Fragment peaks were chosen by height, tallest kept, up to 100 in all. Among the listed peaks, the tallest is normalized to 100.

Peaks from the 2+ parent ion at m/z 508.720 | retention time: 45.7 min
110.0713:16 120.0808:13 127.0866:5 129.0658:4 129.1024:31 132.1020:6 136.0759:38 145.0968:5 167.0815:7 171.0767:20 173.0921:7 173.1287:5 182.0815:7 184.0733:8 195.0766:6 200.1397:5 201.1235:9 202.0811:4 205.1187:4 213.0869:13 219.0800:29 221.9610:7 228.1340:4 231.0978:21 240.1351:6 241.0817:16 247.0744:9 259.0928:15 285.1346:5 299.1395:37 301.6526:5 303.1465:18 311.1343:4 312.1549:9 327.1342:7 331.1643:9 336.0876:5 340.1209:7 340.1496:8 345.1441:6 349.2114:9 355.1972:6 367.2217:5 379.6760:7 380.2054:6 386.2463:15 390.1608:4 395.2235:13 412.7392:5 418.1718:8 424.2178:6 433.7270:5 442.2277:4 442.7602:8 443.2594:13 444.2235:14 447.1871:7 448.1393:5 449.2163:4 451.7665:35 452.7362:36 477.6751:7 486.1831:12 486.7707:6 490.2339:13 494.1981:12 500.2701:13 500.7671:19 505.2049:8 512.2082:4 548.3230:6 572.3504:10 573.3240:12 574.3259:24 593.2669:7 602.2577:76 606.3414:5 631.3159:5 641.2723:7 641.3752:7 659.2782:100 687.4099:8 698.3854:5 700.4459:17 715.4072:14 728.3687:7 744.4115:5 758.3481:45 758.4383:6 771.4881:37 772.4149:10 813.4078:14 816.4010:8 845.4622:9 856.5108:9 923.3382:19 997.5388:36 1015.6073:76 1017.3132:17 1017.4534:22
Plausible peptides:
1. EEVGPSDHF (0.99)
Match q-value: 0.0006
Protein match: Zinc finger and BTB domain-containing protein 3 (ZBTB3, Q9H5J0)
Neutral mass: 1015.425 Da
Order taken from the database: H8-F9
Peaks accounted for: immonium H (110.0713), immonium F (120.0808), a2 (231.0978), b2-H2O (241.0817), b2 (259.0928), y2-H2O (285.1346), y2 (303.1465), b3-H2O (340.1496), y7++ (379.6760), y3 (418.1718), y4 (505.2049), y5 (602.2577), y6-H2O (641.2723), y6 (659.2782), y7 (758.3481)

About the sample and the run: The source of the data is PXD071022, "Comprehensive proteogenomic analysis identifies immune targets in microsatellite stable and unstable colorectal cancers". Species: Homo sapiens. The sample: material: primary tumor tissue (colon); clinical group: colorectal signet ring cell carcinoma; extract: HLA class I peptides (W6/32 immunoprecipitation). Protease: none. The mass spectrometer used for acquisition was Orbitrap Ascend.